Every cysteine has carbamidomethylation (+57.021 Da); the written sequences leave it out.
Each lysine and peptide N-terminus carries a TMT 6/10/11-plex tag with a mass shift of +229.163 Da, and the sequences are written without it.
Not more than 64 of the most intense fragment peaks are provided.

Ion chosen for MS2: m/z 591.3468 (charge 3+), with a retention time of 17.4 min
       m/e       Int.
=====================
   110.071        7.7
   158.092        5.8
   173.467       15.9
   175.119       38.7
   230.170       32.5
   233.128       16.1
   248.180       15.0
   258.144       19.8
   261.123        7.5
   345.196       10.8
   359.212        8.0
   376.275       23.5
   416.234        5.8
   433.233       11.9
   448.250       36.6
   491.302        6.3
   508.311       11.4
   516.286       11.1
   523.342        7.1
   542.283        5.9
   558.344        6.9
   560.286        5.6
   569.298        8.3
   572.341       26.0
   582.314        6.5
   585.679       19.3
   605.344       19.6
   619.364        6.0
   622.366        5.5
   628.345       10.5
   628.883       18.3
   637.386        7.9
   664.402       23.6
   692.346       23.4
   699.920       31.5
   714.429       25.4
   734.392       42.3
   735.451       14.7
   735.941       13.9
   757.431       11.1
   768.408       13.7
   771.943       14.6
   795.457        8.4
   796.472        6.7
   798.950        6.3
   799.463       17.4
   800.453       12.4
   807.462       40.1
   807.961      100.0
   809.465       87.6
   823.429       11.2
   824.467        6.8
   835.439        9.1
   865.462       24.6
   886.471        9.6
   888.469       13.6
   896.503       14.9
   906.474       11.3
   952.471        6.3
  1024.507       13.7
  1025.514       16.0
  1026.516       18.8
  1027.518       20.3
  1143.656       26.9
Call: DALKEQIAAAQR - 90%
Elemental formula: C71[13C]8H136N20[15N]2O23
Calculated mass: 1771.0358 Da
Error: -9.7 ppm
Explained intensity: 27%
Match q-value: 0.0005
Measured neutral mass: 1771.019 Da
Residues the ladder does not order: A10-Q11
Fragment annotation: 158.092 [y1-NH3]; 175.119 [y1]; 230.170 [cleaved tag]; 345.196 [b1]; 416.234 [b2]; 508.311 [b5 2+]; 516.286 [y5]; 572.341 [b6 2+]; 585.679 [parent-NH3 3+]; 622.366 [y9 2+]; 628.883 [b7 2+]; 664.402 [b8 2+]; 699.920 [b9 2+]; 714.429 [y11 2+]; 757.431 [y7]; 799.463 [b11 2+]; 886.471 [y8]
Probably mixed in: EFIDTATR, charge 2, m/z 591.32; its peaks: 448.250 [y4]; 619.364 [b3]; 734.392 [b4]; 823.429 [y7]; 835.439 [b5]; 906.474 [b6]

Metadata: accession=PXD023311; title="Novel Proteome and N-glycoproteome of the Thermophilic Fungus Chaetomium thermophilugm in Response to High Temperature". In terms of species, the sample is from Thermochaetoides thermophila. The sample: strain: CGMCC 3.17990; material: mycelium; medium: CCM medium; time: 3 days growth; temperature: 30, 50 and 55 °C mixed in one TMT set; fraction: 11. Protease: trypsin. Instrument and fragmentation method: Q Exactive Plus, HCD.